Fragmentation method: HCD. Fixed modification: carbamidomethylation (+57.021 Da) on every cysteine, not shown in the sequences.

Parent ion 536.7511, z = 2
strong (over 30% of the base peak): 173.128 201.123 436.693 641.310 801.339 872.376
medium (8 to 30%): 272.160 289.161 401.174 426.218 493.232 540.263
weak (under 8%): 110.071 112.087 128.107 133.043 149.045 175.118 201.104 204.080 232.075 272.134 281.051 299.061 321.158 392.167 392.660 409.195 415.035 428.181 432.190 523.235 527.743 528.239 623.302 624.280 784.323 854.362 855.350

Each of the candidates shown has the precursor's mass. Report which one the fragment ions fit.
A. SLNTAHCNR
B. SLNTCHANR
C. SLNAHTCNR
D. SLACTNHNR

Candidate D. Match counts for b and y ions: 6 for A, 6 for B, 6 for C and 14 for D.

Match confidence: 0.99
Peaks accounted for: a2 at 173.128, y7 at 872.376, b2 at 201.123, y6 at 801.339, y7(2+) at 436.693, y5 at 641.310, y6(2+) at 401.174, y4 at 540.263, y2 at 289.161, b3 at 272.160, y8(2+) at 493.232, y3 at 426.218, y7-17 at 855.350, y1 at 175.118, precursor-17(2+) at 528.239, Imm-C(cam) at 133.043, y7-17(2+) at 428.181, int(AC) at 232.075, Imm-H at 110.071, y5-17 at 624.280, y6-17(2+) at 392.660, int(AC-28) at 204.080, y2-17 at 272.134, y6-18(2+) at 392.167, precursor-18(2+) at 527.743, y4-17 at 523.235, y5(2+) at 321.158, Imm-R-17 at 112.087, y3-17 at 409.195, y7-18 at 854.362, b4 at 432.190, y5-18 at 623.302